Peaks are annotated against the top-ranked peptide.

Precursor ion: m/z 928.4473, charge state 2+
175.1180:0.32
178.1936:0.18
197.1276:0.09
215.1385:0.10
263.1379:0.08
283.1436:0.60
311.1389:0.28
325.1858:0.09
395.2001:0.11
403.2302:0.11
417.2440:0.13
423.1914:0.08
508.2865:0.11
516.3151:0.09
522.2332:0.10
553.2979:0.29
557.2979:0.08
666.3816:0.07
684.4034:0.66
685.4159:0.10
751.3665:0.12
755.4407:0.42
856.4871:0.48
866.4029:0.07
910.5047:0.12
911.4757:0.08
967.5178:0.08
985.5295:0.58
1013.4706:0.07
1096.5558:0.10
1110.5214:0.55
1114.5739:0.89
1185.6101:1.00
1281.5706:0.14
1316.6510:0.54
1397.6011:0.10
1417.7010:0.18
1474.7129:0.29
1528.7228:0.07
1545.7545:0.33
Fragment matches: y1 at 175.12 | y3 at 417.24 | y4 at 516.32 | y6 at 684.40 | y7 at 755.44 | y8 at 856.49 | y9 at 985.53 | y10 at 1114.57 | y11 at 1185.61 | y12 at 1316.65 | y13 at 1417.70 | y14 at 1474.71 | y15 at 1545.75 | b2 at 311.14 | y9-H2O at 967.52 | y10-H2O at 1096.56 | y15-NH3 at 1528.72 | b5-H2O at 522.23 | a2 at 283.14
Candidates:
  YFAGTMAEETAPAVLER (0.99)
Mods: none
Elemental formula: C82H126N20O27S
Theoretical neutral mass: 1854.8822 Da
Intensity explained: 72%
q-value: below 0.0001
Protein match: Regucalcin (RGN, Q15493)
Residues: 113-129
Species: Homo sapiens
Precursor neutral mass: 1854.880 Da
Order not shown by the fragments: Y1-F2, P12-A13, L15-E16

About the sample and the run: Sample from Homo sapiens. Sample conditions: material: retinal pigment epithelium, organelle-enriched fraction; clinical group: no AMD (Minnesota Grading System stage 1). Peptides were generated by digestion with trypsin. The peptides were measured on Orbitrap Fusion Lumos.